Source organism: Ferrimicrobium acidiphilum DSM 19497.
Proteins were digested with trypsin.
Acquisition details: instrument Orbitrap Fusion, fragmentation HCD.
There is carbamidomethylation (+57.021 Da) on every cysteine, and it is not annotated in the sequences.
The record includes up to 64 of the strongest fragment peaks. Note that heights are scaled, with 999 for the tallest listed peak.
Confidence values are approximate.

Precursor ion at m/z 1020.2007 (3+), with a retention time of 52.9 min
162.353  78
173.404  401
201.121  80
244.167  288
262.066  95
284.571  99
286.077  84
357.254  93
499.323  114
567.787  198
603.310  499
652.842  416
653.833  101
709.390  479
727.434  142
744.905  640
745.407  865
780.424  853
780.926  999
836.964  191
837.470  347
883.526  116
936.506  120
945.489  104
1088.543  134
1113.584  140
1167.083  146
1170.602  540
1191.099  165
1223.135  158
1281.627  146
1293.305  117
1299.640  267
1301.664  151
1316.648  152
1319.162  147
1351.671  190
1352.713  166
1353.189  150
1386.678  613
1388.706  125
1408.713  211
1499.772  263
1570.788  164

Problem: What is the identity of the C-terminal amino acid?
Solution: Lysine, symbol K.

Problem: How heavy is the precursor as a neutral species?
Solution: First m/z − 1.00728, then × 3: 3057.580 Da.

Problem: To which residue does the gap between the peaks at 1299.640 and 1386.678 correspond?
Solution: The separation is 87.038, consistent with serine (S) at residue mass 87.032.

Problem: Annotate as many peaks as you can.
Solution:
  201.121 b2
  244.167 y2
  357.254 y3
  499.323 y5
  567.787 b11++
  603.310 b12++
  652.842 b13++
  709.390 b14++
  727.434 y7
  744.905 b15++
  745.407 b15++ M+1
  780.424 b16++
  780.926 b16++ M+1
  836.964 b17++
  837.470 b17++ M+1
  883.526 y9
  1088.543 b22++
  1113.584 y11
  1170.602 y12
  1223.135 b25++
  1281.627 y13-H2O
  1299.640 y13
  1351.671 b28++
  1386.678 y14
  1499.772 y15
  1570.788 y16

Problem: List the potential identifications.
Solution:
1. SLEGAAHLFAHAVLAALSEGDDGVLDAALPK | confident

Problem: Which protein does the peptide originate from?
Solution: Phosphate acyltransferase (plsX, A0A0D8FVR4), residues 232 to 262.

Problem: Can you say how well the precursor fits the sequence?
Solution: The calculated m/z is 1020.1996, so the error is +1.0 ppm.

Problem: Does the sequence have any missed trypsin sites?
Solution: The peptide contains none.